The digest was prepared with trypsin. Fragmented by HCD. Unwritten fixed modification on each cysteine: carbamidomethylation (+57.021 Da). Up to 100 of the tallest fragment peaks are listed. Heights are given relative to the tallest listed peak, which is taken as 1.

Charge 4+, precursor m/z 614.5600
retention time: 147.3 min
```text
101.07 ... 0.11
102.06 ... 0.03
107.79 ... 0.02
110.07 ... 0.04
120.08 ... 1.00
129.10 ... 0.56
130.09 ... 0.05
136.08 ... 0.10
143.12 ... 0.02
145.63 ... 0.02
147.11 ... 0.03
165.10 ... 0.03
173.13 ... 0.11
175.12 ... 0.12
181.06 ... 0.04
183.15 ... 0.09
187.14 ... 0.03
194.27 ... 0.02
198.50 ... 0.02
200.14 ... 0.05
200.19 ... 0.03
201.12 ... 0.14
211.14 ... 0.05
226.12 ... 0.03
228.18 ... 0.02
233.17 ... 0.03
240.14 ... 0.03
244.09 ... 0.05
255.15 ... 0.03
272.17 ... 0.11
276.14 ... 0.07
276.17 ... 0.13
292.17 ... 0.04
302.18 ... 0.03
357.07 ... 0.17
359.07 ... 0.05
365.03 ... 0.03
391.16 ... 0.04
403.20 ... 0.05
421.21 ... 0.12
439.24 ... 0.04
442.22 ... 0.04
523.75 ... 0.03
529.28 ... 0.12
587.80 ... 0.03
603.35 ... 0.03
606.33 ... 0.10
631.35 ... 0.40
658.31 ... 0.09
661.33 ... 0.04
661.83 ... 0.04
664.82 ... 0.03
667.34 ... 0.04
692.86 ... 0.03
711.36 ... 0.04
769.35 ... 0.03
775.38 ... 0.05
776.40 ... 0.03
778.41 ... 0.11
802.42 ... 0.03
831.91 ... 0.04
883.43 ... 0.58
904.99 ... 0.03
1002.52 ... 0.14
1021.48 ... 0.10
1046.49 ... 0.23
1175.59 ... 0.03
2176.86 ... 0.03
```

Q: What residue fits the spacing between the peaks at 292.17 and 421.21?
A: The separation is 129.04, consistent with glutamate (E) at residue mass 129.04.

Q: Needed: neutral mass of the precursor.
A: Taking the proton mass 1.00728 off the m/z and then multiplying by 4 gives 2454.211 Da.

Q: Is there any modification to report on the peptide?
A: No, none.

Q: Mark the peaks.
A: 175.12 [y1]; 272.17 [y2]; 529.28 [y4]; 658.31 [y5]; 883.43 [y7]; 442.22 [y7(2+)]; 1046.49 [y8]; 523.75 [y8(2+)]; 587.80 [y9(2+)]; 661.33 [y10(2+)]; 775.38 [y12(2+)]; 776.40 [y18(3+)]; 292.17 [b2]; 421.21 [b3]; 631.35 [b5]; 778.41 [b6]; 1021.48 [b8]; 255.15 [y2-NH3]; 769.35 [y6-NH3]; 403.20 [b3-H2O]; 603.35 [a5]; 183.15 [PI-CO internal]; 211.14 [PI internal]; 226.12 [PQ internal]; 244.09 [QD internal]; 276.14 [FQ internal]; 276.17 [FK internal]; 391.16 [FQD internal]; 439.24 [FKY internal]; 101.07 [immonium Q]; 102.06 [immonium E]; 120.08 [immonium F]; 136.08 [immonium Y]; 661.83 [y10(2+) isotope]

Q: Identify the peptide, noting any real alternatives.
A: KYEPIFQDIFKYPQEEQPR, probability 0.99